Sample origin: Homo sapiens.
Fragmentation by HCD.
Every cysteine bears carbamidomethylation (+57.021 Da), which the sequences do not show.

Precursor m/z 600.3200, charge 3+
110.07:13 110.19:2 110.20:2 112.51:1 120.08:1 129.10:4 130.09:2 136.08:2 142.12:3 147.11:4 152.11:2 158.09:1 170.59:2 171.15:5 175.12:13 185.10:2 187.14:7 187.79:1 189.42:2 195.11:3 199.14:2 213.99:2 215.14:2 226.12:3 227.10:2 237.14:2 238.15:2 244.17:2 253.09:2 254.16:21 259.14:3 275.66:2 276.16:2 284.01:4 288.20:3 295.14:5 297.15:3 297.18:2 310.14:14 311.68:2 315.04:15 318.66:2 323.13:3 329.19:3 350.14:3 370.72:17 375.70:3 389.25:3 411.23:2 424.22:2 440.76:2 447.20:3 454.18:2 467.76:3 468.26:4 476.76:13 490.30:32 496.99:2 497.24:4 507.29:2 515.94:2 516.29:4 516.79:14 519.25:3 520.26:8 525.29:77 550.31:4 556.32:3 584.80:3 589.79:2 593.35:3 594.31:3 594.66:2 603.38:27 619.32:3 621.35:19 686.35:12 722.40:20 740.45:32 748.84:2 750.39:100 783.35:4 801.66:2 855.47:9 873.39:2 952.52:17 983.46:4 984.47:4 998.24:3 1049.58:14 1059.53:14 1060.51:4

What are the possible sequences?
- PRPQAAEPPDHLTITR (probable)

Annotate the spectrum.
{"110.07": "immonium H", "158.09": "y_1-NH3", "175.12": "y_1", "187.14": "LT-CO internal", "195.11": "PP internal", "215.14": "LT internal", "226.12": "PQ internal", "227.10": "EP internal", "237.14": "b_2-NH3", "253.09": "DH internal", "254.16": "b_2", "259.14": "y_2-NH3", "275.66": "b_5^2", "276.16": "y_2", "297.15": "PQA internal", "310.14": "PPD internal", "350.14": "PDH internal", "370.72": "y_6^2", "375.70": "b_7^2", "389.25": "y_3", "424.22": "b_8^2", "447.20": "PPDH internal", "467.76": "y_8-H2O^2", "476.76": "y_8^2", "490.30": "y_4", "497.24": "PQAAE internal", "515.94": "y_14^3", "516.29": "y_9-H2O^2", "525.29": "y_9^2", "550.31": "b_5", "589.79": "b_11-H2O^2", "593.35": "a_6", "594.31": "parent-H2O^3", "594.66": "parent-NH3^3", "603.38": "y_5", "621.35": "b_6", "722.40": "a_7", "740.45": "y_6", "750.39": "b_7", "855.47": "y_7", "952.52": "y_8", "1049.58": "y_9", "1059.53": "b_10"}